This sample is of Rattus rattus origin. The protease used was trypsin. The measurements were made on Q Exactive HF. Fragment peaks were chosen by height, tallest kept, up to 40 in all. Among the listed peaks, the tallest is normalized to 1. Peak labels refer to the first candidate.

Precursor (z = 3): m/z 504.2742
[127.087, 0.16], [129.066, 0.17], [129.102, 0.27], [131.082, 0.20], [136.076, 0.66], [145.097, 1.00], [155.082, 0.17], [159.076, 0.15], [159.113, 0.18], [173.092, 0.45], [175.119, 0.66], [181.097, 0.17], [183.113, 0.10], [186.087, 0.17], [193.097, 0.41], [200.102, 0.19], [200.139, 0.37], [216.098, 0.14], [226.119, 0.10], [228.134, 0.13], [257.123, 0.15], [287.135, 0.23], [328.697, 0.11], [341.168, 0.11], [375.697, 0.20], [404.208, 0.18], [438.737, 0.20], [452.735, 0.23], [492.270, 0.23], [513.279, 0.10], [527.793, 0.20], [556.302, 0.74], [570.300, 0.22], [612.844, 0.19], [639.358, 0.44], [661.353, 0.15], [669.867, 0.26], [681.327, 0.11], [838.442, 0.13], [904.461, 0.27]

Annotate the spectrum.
[(175.119, "y(1)"), (328.697, "y(5)²⁺"), (492.270, "y(9)²⁺"), (527.793, "y(10)²⁺"), (556.302, "y(11)²⁺"), (612.844, "y(12)²⁺"), (669.867, "y(13)²⁺"), (173.092, "b(2)"), (287.135, "b(3)"), (639.358, "y(5)-NH3"), (661.353, "y(13)-NH3²⁺"), (155.082, "b(2)-H2O"), (145.097, "a(2)"), (129.066, "int GA"), (186.087, "int AN"), (200.102, "int AQ"), (200.139, "int NL-CO"), (226.119, "int QP"), (228.134, "int NL"), (257.123, "int GAGA")]

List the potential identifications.
TANLGAGAAQPLRDR
Conf.: near certain
Next best: n/a

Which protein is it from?
Apolipoprotein E (Apoe, P02650, Rattus norvegicus), residues 202 to 216 (shared; other genes: 1).